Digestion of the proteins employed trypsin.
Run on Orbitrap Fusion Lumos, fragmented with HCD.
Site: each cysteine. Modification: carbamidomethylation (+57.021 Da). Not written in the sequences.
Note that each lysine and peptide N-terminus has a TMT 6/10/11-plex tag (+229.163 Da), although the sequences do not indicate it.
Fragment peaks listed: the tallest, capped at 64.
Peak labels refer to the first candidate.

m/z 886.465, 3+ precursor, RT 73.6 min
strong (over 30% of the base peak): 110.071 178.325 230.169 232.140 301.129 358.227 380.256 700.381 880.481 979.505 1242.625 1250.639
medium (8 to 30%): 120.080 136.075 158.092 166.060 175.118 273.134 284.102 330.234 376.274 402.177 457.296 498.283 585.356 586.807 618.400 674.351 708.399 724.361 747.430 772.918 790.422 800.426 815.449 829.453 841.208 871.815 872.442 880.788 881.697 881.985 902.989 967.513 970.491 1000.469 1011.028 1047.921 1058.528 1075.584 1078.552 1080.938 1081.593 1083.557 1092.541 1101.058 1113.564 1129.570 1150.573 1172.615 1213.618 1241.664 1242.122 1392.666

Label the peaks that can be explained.
175.118 [y1]; 232.140 [y2]; 724.361 [y6]; 1000.469 [y8]; 1113.564 [y9]; 800.426 [y11²⁺]; 979.505 [y14²⁺]; 1101.058 [y16²⁺]; 1150.573 [y17²⁺]; 358.227 [b1]; 457.296 [b2]; 585.356 [b3]; 700.381 [b4]; 1058.528 [b7]; 708.399 [b8²⁺]; 772.918 [b9²⁺]; 829.453 [b10²⁺]; 902.989 [b11²⁺]; 967.513 [b12²⁺]; 1011.028 [b13²⁺]; 1213.618 [b16²⁺]; 1242.122 [b17²⁺]; 158.092 [y1-NH3]; 970.491 [y14-H2O²⁺]; 1092.541 [y16-NH3²⁺]; 1083.557 [b14-H2O²⁺]; 330.234 [a1]; 880.788 [precursor-NH3³⁺]; 120.080 [immonium F]; 136.075 [immonium Y]; 230.169 [whole tag]; 1242.625 [b17²⁺ M+1]

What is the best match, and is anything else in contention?
QVQDQTEKELFESYIEGR
Reliability: very strong

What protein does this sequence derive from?
Prothrombin (F2, P00735, Bos taurus), residues 349 to 366.

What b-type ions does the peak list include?
b1, b2, b3, b4, b7, b8, b9, b10, b11, b12, b13, b16 and b17.